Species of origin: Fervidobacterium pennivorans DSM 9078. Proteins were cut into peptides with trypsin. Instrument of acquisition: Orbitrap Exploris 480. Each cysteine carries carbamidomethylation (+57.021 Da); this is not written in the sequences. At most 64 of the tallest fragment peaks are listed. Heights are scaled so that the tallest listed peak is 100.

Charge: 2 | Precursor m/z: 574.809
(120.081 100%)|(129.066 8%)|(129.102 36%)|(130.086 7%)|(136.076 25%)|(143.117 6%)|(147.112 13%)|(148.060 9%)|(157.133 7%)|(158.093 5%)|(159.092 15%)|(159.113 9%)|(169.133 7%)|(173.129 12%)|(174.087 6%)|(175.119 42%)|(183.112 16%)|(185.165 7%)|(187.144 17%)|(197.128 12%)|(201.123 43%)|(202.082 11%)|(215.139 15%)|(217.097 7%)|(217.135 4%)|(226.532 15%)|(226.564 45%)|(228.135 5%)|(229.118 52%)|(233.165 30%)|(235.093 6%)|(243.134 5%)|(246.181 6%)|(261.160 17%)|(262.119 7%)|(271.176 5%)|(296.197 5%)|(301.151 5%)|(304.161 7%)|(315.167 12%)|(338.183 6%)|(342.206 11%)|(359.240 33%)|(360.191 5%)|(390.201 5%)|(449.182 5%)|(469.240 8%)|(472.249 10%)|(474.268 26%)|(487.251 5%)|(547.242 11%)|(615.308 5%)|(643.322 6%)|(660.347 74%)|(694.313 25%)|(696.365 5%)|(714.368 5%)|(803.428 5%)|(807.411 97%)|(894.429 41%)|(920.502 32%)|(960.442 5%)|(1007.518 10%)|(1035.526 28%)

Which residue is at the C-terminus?
Arginine (R)

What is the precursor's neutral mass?
Result 1147.603 Da; calc: (m/z − 1.00728) × 2.

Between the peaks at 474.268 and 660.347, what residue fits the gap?
The observed gap, 186.079, agrees with the residue mass of tryptophan (W), 186.079.

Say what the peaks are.
175.119,y1 +R
359.240,y3 +AL
474.268,y4 +D
660.347,y5 +W
807.411,y6 +F
920.502,y7 +I
1035.526,y8 +D
229.118,b2 +LD
342.206,b3 +I
158.093,y1-NH3
271.176,y2-NH3
643.322,y5-NH3
201.123,a2
233.165,int(IF-CO)
261.160,int(IF)
449.182,int(FWD)
120.081,imm(F)
159.092,imm(W)

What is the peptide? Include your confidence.
- LDIFWDALR (99%)

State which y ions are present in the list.
y1, y3, y4, y5, y6, y7 and y8.

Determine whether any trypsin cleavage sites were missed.
No missed sites.